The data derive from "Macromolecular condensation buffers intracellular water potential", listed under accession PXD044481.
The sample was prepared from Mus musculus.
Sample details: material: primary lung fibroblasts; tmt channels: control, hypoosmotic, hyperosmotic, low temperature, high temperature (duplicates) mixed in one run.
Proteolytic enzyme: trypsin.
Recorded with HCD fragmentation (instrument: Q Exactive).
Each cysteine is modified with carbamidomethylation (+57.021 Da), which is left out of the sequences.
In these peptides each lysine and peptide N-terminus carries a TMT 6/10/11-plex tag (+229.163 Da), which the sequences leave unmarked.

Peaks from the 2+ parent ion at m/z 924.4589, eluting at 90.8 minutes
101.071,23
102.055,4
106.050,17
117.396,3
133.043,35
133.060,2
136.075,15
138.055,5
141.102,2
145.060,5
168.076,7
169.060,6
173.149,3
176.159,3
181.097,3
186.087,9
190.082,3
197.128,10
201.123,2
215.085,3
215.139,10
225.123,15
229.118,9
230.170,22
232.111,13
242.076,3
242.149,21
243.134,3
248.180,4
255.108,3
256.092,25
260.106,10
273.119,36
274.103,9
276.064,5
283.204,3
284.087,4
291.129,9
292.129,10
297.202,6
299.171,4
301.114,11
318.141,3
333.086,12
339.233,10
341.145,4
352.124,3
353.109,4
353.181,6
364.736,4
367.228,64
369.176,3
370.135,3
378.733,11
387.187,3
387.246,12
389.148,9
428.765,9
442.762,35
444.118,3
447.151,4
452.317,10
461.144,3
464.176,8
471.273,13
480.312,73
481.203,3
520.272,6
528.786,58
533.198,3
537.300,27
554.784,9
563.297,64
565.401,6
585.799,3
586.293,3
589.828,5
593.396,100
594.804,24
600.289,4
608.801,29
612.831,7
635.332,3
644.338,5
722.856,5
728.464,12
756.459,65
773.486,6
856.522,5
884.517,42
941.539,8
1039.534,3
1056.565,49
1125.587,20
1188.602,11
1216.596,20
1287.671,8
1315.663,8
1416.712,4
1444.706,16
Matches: {"HILYQGDCVELQGS": "99%"}
Mods: only the fixed ones; Molecular formula: C77[13C]4H127N20[15N]O26S; Calculated mass: 1846.9086 Da; Cleavages seen: 12 of 13; Species: Mus musculus; Neutral mass: 1846.903 Da
Labelled peaks:
- 101.07: imm(Q)
- 102.06: imm(E)
- 106.05: y1
- 133.04: imm(C(cam))
- 136.08: imm(Y)
- 145.06: y2-H2O
- 186.09: internal QG
- 201.12: internal VE-CO
- 215.14: internal EL-CO
- 225.12: internal EL-H2O
- 229.12: internal VE
- 230.17: tag ion
- 232.11: internal CV-CO
- 242.15: internal LQ
- 243.13: internal EL
- 260.11: internal CV
- 273.12: y3-H2O
- 274.10: y3-NH3
- 276.06: internal DC
- 291.13: y3
- 292.13: internal YQ
- 299.17: internal LQG
- 301.11: internal QGD
- 333.09: internal GDC
- 339.23: a1
- 367.23: b1
- 387.19: y4-NH3
- 389.15: internal CVE
- 452.32: a2
- 461.14: internal QGDC
- 464.18: internal YQGD
- 480.31: b2
- 520.27: b7-NH3 2+
- 528.79: b7 2+
- 565.40: a3
- 593.40: b3
- 600.29: b8-NH3 2+
- 608.80: b8 2+
- 722.86: b10 2+
- 728.46: a4
- 756.46: b4
- 856.52: a5
- 884.52: b5
- 941.54: b6
- 1039.53: b7-NH3
- 1056.57: b7
- 1188.60: a8
- 1216.60: b8
- 1287.67: a9
- 1315.66: b9
- 1416.71: a10
- 1444.71: b10